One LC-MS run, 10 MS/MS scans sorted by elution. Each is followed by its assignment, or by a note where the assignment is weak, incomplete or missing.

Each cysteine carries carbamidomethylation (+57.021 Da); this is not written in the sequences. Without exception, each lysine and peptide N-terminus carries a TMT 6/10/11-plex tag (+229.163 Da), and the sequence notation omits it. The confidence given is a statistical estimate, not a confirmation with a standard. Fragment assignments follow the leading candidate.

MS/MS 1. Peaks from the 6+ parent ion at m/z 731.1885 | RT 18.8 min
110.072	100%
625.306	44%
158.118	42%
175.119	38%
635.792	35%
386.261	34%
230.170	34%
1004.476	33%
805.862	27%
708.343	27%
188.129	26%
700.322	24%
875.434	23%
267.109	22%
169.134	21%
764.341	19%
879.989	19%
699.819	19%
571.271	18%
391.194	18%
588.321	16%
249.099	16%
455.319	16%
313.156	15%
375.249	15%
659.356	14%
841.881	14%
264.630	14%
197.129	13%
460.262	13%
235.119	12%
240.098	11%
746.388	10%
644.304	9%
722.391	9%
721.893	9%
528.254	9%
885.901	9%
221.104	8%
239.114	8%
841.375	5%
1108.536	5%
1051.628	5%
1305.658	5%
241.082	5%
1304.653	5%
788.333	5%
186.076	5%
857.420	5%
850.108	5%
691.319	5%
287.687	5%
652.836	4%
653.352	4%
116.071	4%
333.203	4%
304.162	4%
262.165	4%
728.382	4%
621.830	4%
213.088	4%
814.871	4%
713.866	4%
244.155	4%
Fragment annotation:
175.12: y1
304.16: y2
391.19: y3
528.25: y4
264.63: y4^2+
625.31: y5
313.16: y5^2+
1305.66: y21^2+
460.26: b2
588.32: b3
659.36: b4
746.39: b5
875.43: b6
1004.48: b7
571.27: b8^2+
635.79: b9^2+
699.82: b10^2+
764.34: b11^2+
814.87: b12^2+
885.90: b14^2+
708.34: y6-CH4SO
1108.54: y10-CH4SO
1304.65: y12-CH4SO
728.38: b5-H2O
857.42: b6-H2O
805.86: b12-H2O^2+
841.38: b13-H2O^2+
169.13: int PV-CO
197.13: int PV
221.10: int TH-H2O
235.12: int HP
239.11: int TH
249.10: int EH-H2O
267.11: int EH
455.32: int PK
110.07: immonium H
230.17: whole tag
700.32: b10^2+ isotope
841.88: b13-H2O^2+ isotope
Proposed peptide: TEQASEEHEQETAAPEHEGTHPKPVLTADM[+15.9949]PHSER at M+2 - 0.55 or TEQASEEHEQETAAPEHEGTHP[+15.9949]KPVLTADMPHSER at M+2 - 0.10 or TEQASEEHEQETAAPEHEGTHPKP[+15.9949]VLTADMPHSER at M+2 - 0.10 or TEQASEEHEQETAAP[+15.9949]EHEGTHPKPVLTADMPHSER at M+2 - 0.10
Organism: Mus musculus
Measured neutral mass: 4381.087 Da (M+2 peak)

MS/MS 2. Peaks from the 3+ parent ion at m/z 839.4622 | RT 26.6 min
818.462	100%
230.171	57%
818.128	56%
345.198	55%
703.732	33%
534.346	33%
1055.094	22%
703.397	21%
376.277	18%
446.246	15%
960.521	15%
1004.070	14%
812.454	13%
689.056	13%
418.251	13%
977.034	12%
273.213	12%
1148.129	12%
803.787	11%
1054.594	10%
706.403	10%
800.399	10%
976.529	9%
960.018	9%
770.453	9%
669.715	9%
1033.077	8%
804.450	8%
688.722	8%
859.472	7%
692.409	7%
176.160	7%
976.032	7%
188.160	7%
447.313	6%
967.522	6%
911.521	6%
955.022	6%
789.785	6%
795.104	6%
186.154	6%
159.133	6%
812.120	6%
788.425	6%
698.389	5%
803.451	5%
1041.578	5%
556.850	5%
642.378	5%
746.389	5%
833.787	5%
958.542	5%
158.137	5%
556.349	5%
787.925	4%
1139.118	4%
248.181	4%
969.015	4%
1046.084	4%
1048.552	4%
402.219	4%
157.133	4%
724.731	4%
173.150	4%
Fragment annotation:
376.28: y1
447.31: y2
534.35: y3
746.39: y5
859.47: y6
958.54: y7
724.73: y15^3+
345.20: b1
446.25: b2
706.40: b8^2+
1041.58: y8-CH4SO
418.25: a2
818.13: p-CH4SO^3+
833.79: p-NH3^3+
230.17: whole tag
818.46: p-CH4SO^3+ isotope
Proposed peptide: DTPPKREEM[+15.9949]VLD[-18.0106]DSAK - 0.45 or DTPPKREEM[+15.9949]VLDD[-18.0106]SAK - 0.45
Organism: Mus musculus
Measured neutral mass: 2515.365 Da

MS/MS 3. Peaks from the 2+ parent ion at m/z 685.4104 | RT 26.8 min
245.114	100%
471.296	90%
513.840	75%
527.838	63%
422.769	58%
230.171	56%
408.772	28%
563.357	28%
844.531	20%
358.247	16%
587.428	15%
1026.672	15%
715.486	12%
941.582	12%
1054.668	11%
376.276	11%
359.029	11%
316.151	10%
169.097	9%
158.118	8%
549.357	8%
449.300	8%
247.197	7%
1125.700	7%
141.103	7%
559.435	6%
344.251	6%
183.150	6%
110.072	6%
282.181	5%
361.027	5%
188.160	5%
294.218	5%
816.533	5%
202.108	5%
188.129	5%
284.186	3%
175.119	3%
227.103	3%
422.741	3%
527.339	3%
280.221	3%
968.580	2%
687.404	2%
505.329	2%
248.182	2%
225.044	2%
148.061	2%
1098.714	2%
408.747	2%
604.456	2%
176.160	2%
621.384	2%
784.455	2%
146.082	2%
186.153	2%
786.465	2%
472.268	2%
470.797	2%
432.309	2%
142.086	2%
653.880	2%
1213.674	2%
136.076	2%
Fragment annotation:
148.06: y1
245.11: y2
316.15: y3
587.43: b1
715.49: b2
844.53: b3
941.58: b4
471.30: b4^2+
1054.67: b5
527.84: b5^2+
1125.70: b6
563.36: b6^2+
227.10: y2-H2O
559.44: a1
816.53: a3
1026.67: a5
141.10: int AP-CO
169.10: int AP
282.18: int PIA
230.17: whole tag
Proposed peptide: KQEPIAPE - 0.99
Precursor mass error: +3.2 ppm
Organism: Mus musculus
Measured neutral mass: 1368.806 Da
Stretches of unproven order: none

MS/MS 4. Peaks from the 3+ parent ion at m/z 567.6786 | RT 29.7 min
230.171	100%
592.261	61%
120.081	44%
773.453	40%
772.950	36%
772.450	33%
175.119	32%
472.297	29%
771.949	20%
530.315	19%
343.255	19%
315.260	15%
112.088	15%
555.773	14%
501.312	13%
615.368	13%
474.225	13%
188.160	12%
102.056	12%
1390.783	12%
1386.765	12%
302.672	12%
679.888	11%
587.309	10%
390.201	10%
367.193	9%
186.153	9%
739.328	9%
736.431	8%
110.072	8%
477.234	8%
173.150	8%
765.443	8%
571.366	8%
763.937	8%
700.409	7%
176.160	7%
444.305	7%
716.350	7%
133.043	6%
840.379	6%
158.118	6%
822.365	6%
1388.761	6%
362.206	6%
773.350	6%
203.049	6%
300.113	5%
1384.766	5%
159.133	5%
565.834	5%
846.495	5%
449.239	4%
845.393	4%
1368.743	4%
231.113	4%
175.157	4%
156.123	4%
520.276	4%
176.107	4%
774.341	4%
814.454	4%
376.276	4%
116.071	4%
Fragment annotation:
376.28: y1
530.32: y3
501.31: y5^2+
565.83: y6^2+
615.37: y7^2+
679.89: y8^2+
343.26: b1
472.30: b2
571.37: b3
700.41: b4
814.45: b5
315.26: a1
444.31: a2
102.06: immonium E
230.17: whole tag
Proposed peptide: LEVENKGD[-18.0106]K - 0.90
Precursor mass error: +3.7 ppm
Organism: Mus musculus
Measured neutral mass: 1700.014 Da
Stretches of unproven order: G7-D8

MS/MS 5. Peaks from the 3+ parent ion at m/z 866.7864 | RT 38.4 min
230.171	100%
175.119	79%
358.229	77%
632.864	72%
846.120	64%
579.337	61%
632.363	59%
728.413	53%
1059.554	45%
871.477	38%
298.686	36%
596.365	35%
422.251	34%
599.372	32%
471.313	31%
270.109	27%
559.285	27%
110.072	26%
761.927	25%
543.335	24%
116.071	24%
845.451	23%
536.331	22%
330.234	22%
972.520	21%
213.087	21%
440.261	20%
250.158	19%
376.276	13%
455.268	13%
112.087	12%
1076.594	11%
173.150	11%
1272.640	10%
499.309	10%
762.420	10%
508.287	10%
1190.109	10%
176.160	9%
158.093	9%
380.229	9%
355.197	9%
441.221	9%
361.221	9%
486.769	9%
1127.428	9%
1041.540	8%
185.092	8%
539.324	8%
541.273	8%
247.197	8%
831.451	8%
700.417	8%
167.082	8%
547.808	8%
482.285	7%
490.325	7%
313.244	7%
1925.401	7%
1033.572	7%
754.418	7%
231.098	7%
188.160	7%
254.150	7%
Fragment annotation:
175.12: y1
499.31: y4
250.16: y4^2+
596.37: y5
298.69: y5^2+
455.27: y8^2+
358.23: b1
471.31: b2
599.37: b3
728.41: b4
871.48: b5
972.52: b6
1059.55: b7
158.09: y1-NH3
482.29: y4-NH3
579.34: y5-NH3
1041.54: b7-H2O
330.23: a1
700.42: a4
845.45: p-CH4SO^3+
167.08: int SP-H2O
185.09: int SP
213.09: int PD
231.10: int TE
270.11: int PDG
422.25: int PPAR
112.09: immonium R-NH3
230.17: whole tag
Proposed peptide: QLQEE[+14.0157]TSPDGIM[+15.9949]TEALPPARR - 0.80 or QLQEE[+14.0157]TSP[+15.9949]DGIMTEALPPARR - 0.10
Organism: Mus musculus
Measured neutral mass: 2597.337 Da

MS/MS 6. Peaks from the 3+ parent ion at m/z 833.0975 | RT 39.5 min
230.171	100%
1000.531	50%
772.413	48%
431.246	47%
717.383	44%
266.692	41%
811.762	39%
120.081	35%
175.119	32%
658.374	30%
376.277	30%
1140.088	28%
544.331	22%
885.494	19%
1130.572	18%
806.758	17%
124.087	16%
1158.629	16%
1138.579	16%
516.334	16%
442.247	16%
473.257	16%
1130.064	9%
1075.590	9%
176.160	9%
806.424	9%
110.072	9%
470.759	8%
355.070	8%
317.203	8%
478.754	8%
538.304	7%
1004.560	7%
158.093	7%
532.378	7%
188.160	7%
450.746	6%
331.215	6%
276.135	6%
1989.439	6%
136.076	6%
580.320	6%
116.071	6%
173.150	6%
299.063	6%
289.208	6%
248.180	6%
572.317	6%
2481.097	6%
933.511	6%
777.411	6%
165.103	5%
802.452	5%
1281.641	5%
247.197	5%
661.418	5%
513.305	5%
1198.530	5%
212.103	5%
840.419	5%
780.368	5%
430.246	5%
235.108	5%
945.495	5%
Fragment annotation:
175.12: y1
532.38: y2
266.69: y2^2+
661.42: y3
331.22: y3^2+
933.51: y5
1004.56: y6
1075.59: y7
538.30: y7^2+
317.20: b1
431.25: b2
544.33: b3
658.37: b4
772.41: b5
885.49: b6
1000.53: b7
158.09: y1-NH3
1158.63: y8-CH4SO
1130.57: b8-NH3
289.21: a1
516.33: a3
811.76: p-CH4SO^3+
276.14: int FQ
120.08: immonium F
230.17: whole tag
Proposed peptide: SNLNNIDFQM[+15.9949]AAE[+14.0157]EEKR - 0.45 or SNLNNIDFQM[+15.9949]AAEE[+14.0157]EKR - 0.45
Organism: Mus musculus
Measured neutral mass: 2496.271 Da

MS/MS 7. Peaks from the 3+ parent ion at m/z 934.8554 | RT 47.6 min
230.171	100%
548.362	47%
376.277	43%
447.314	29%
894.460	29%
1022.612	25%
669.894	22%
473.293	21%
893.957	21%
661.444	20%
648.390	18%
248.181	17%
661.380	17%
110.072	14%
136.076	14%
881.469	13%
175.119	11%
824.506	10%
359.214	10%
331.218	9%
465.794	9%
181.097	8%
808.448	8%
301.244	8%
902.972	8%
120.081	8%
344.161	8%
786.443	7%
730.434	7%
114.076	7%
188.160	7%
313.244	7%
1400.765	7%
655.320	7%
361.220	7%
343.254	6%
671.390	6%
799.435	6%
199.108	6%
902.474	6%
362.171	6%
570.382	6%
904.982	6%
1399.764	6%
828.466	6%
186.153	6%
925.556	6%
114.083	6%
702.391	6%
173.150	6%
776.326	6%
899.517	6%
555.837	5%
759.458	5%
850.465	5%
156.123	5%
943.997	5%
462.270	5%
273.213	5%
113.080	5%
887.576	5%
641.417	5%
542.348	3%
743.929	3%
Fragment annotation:
376.28: y1
447.31: y2
548.36: y3
661.44: y4
824.51: y5
925.56: y6
1022.61: y7
1399.76: y10
359.21: b1
881.47: b11-NH3^2+
331.22: a1
344.16: int PTY-H2O
362.17: int PTY
120.08: immonium F
136.08: immonium Y
230.17: whole tag
1400.77: y10 isotope
Proposed peptide: ERGKPM[+15.9949]LDFETPTYITAK at M+2 - 0.80 or ERGKP[+15.9949]MLDFETPTYITAK at M+2 - 0.05
Measured neutral mass: 2801.544 Da (M+2 peak)

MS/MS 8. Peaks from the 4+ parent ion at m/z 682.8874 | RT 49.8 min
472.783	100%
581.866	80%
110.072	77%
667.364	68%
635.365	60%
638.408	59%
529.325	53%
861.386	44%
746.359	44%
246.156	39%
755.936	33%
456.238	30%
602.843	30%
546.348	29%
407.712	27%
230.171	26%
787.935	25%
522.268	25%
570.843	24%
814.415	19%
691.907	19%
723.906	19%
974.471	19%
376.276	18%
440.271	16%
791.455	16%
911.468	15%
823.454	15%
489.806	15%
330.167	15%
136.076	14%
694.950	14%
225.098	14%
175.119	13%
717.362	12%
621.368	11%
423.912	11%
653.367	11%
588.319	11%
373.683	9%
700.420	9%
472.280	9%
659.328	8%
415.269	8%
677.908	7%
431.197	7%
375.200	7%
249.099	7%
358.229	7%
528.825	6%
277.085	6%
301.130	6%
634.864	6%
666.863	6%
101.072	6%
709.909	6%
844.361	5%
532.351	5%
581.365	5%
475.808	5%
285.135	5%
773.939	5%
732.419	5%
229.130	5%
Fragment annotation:
376.28: y1
246.16: y2^2+
588.32: y3
717.36: y4
814.42: y5
407.71: y5^2+
911.47: y6
456.24: y6^2+
440.27: b3^2+
489.81: b4^2+
546.35: b5^2+
581.87: b6^2+
638.41: b7^2+
694.95: b8^2+
110.07: immonium H
136.08: immonium Y
230.17: whole tag
Proposed peptide: KYEVLALLYHEPPED[-18.0106]DK - 0.45 or KYEVLALLYHEPPEDD[-18.0106]K - 0.45
Organism: Mus musculus
Measured neutral mass: 2727.520 Da

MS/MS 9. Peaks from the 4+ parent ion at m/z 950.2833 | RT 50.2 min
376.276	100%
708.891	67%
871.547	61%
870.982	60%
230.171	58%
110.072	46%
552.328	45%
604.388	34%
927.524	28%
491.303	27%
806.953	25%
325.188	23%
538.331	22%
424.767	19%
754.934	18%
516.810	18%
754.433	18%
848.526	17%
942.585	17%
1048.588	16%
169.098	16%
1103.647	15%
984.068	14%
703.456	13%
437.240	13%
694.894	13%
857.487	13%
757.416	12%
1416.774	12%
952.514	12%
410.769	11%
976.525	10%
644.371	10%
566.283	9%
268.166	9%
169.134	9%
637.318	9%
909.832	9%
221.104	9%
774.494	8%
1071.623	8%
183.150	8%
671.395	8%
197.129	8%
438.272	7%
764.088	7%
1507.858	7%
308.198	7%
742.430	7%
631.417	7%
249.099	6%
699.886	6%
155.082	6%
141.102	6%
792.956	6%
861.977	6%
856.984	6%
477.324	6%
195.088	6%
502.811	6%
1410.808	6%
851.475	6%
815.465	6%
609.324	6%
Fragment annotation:
376.28: y1
491.30: y2
604.39: y3
703.46: y4
774.49: y5
871.55: y6
942.59: y7
1071.62: y8
1410.81: y11
1507.86: y12
754.43: y12^2+
851.48: y14^2+
848.53: b4
424.77: b4^2+
516.81: b6^2+
1103.65: b7
552.33: b7^2+
644.37: b9^2+
1416.77: b10
708.89: b10^2+
757.42: b11^2+
806.95: b12^2+
870.98: b13^2+
927.52: b14^2+
984.07: b15^2+
1048.59: b16^2+
764.09: b18^3+
952.51: b23^3+
699.89: b10-H2O^2+
861.98: b13-H2O^2+
141.10: int AP-CO
155.08: int GP
169.10: int AP
169.13: int PV-CO
195.09: int HG
197.13: int PV
268.17: int PAV
308.20: int PPL
325.19: int PVQ
437.24: int PPLE
438.27: int PVQL
566.28: int PPLEE
637.32: int PPLEEA
110.07: immonium H
230.17: whole tag
754.93: y12^2+ isotope
Proposed peptide: SSSKPSAPSEPVQLLEHGPPLEEAPAVLDK at M+1 - 0.99
Organism: Mus musculus
Measured neutral mass: 3797.104 Da (M+1 peak)
Stretches of unproven order: S1-K4, P5-S6, P8-S9, H17-G18, P20-E22

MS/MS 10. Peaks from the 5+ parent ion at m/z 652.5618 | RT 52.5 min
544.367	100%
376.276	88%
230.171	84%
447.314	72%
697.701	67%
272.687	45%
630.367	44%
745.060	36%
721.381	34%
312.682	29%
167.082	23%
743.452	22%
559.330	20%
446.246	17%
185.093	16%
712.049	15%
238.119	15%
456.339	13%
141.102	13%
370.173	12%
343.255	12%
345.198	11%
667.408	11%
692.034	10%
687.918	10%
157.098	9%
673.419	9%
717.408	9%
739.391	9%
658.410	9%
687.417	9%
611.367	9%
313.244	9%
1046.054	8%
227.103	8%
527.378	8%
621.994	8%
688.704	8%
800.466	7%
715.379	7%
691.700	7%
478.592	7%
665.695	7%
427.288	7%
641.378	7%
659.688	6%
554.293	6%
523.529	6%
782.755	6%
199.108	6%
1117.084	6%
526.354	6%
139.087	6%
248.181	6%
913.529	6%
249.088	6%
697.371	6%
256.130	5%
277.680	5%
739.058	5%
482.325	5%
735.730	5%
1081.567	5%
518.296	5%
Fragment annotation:
376.28: y1
447.31: y2
544.37: y3
272.69: y3^2+
658.41: y4
913.53: y7
345.20: b1
446.25: b2
559.33: b3
630.37: b4
743.45: b5
687.42: b8^2+
800.47: b10^2+
1046.05: b14^2+
1081.57: b15^2+
1117.08: b16^2+
526.35: y3-H2O
641.38: y4-NH3
157.10: int PS-CO
167.08: int PS-H2O
185.09: int PS
199.11: int PE-CO
227.10: int PE
238.12: int PSA-H2O
256.13: int PSA
370.17: int PSAN
518.30: int CK
230.17: whole tag
687.92: b8^2+ isotope
Proposed peptide: DTIALLCKPEPELNAAIPSANPAK, carrying a calcium ion in place of two protons (+37.947 Da) at an undetermined site - 0.90
Organism: Mus musculus
Measured neutral mass: 3257.773 Da

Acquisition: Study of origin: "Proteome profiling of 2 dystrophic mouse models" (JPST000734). Taxonomy: Mus musculus. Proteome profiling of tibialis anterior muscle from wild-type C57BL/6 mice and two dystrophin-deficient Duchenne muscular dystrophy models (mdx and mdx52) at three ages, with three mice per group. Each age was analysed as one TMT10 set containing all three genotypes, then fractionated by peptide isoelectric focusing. Conditions of this sample: strain: C57BL/6 background; material: tibialis anterior muscle; health: mixed: healthy and Duchenne muscular dystrophy models; time: 80 weeks of age; multiplexed genotypes: wild type, mdx, mdx52 (3 mice each); fraction: IEF fraction 61. Enzymatic digestion was performed using trypsin. The instrument in this experiment was Q Exactive; ions were fragmented by HCD.